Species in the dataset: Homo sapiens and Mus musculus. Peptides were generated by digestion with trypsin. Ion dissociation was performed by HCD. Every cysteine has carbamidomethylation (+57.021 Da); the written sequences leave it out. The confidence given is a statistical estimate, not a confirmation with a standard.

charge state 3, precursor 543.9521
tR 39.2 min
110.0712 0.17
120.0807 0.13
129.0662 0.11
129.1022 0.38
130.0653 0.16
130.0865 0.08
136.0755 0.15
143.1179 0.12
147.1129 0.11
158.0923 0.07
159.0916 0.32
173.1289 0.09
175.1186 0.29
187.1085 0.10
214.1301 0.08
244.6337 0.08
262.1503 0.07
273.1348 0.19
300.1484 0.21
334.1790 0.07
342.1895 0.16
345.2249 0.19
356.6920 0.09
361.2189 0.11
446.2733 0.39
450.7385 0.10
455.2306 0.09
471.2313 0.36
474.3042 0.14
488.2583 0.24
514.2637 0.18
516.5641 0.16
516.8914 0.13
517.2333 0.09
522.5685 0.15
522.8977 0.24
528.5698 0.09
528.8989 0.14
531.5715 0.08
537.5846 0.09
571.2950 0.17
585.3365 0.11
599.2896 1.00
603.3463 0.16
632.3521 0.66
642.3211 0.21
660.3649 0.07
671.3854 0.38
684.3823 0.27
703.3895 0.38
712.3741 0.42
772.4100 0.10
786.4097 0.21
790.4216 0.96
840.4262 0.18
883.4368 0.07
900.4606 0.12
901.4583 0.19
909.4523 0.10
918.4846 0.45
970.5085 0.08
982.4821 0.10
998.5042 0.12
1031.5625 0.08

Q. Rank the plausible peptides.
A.
- RGQEQLQSAWTGLR (prob. 99%)

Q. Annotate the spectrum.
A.
  599.2896 b5
  790.4216 y7
  632.3521 y5
  918.4846 y8
  712.3741 b6
  446.2733 y4
  703.3895 y6
  471.2313 b4
  159.0916 Imm-W
  175.1186 y1
  684.3823 a6
  300.1484 b5++
  345.2249 y3
  901.4583 y8-NH3
  840.4262 b7
  571.2950 a5
  342.1895 b3
  998.5042 b9
  909.4523 b8-H2O
  450.7385 y8-H2O++
  772.4100 y7-H2O
  356.6920 b6++
  455.2306 b8-H2O++
  970.5085 a9
  214.1301 b2
  1031.5625 y9
  158.0923 y1-NH3

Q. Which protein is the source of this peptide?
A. Spectrin beta chain (Sptbn4, Q8VIE5, Mus musculus), residues 1590 to 1603.

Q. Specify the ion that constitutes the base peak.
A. The peak at m/z 599.2896 is the ion b5, which here means the first 5 residues (RGQEQ), charge 1+.